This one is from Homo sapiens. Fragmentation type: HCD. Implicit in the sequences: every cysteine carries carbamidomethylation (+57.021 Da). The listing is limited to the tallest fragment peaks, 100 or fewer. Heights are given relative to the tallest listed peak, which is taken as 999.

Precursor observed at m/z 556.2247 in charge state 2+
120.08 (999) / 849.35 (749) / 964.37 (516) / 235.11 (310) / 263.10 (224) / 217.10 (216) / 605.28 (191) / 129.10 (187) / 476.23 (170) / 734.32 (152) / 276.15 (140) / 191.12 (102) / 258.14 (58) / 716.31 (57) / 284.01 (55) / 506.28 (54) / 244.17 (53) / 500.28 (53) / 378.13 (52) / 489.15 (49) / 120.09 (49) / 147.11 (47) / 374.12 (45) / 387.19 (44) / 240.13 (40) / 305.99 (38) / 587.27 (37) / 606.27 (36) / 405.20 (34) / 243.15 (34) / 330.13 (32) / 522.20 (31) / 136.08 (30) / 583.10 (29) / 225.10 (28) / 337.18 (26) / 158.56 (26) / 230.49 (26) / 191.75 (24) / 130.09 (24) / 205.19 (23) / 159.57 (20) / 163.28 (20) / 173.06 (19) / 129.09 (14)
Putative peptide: FDDEEAEEK (99%)
PTMs: none
Monoisotopic mass: 1110.4353 Da
Backbone bonds with an ion: 7 of 8
Observed mass: 1110.435 Da
Ion assignments:
mz,ion
147.11,y1
276.15,y2
476.23,y4
605.28,y5
734.32,y6
849.35,y7
964.37,y8
263.10,b2
378.13,b3
129.10,y1-H2O
130.09,y1-NH3
258.14,y2-H2O
387.19,y3-H2O
587.27,y5-H2O
716.31,y6-H2O
235.11,a2
330.13,int EEA
374.12,int DEE
489.15,int DDEE
120.08,immonium F